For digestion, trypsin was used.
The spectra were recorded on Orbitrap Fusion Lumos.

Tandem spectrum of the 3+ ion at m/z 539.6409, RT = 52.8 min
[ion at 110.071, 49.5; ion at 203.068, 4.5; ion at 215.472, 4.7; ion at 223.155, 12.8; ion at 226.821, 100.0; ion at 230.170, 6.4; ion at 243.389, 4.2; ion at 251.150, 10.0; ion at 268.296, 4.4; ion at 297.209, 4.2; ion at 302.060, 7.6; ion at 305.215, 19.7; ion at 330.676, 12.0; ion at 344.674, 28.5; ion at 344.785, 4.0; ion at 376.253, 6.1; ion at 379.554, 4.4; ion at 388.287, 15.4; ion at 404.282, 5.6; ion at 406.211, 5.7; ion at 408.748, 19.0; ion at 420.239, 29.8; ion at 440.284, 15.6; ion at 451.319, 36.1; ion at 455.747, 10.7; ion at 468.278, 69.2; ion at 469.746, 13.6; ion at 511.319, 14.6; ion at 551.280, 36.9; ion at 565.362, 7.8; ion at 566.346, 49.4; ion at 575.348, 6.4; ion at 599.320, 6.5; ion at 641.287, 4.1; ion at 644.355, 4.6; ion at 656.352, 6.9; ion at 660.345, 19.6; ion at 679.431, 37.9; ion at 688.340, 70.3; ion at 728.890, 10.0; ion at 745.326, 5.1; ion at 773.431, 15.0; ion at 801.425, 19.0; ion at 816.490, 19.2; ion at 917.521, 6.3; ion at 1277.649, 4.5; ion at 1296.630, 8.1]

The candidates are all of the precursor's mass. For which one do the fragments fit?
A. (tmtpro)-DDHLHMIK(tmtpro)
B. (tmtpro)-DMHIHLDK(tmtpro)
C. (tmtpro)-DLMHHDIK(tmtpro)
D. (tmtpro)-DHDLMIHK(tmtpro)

(B)

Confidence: 0.99
Peak assignments:
451.32: y1
566.35: y2
679.43: y3
816.49: y4
408.75: y4++
420.24: b1
551.28: b2
688.34: b3
344.67: b3++
801.43: b4
469.75: b5++
660.35: a3
773.43: a4
223.16: internal-HI-CO
251.15: internal-HI
110.07: immonium H
305.22: tag ion